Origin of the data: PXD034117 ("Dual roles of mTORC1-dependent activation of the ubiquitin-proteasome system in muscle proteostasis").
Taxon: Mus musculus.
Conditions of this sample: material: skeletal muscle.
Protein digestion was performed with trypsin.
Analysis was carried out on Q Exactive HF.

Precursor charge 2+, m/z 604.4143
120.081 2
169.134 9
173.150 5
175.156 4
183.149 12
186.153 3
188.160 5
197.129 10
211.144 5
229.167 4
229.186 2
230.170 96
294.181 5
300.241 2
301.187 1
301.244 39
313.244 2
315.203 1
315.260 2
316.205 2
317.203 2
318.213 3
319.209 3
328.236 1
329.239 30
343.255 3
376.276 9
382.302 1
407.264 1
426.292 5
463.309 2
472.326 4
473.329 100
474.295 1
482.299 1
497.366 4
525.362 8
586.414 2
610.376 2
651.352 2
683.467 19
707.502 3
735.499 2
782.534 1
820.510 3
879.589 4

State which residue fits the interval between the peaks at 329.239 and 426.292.
The residue matching the gap of 97.053 is proline (P), residue mass 97.053.

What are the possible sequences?
[TMT6plex]-VPVPIPK[TMT6plex]
How sure: secure, 99%

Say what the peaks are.
376.276 → y1
473.329 → y2
586.414 → y3
683.467 → y4
782.534 → y5
879.589 → y6
329.239 → b1
426.292 → b2
525.362 → b3
735.499 → b5
301.244 → a1
497.366 → a3
707.502 → a5
169.134 → internal PV-28
183.149 → internal PI-28
197.129 → internal PV
211.144 → internal PI
294.181 → internal PVP
407.264 → internal PVPI
230.170 → cleaved tag

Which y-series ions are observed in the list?
y1, y2, y3, y4, y5 and y6.

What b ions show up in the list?
b1, b2, b3 and b5.

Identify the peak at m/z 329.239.
m/z 329.239 represents b1, namely the first residue (V), charge 1+.

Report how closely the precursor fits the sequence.
The theoretical m/z is 604.4126, which gives an error of +2.9 ppm.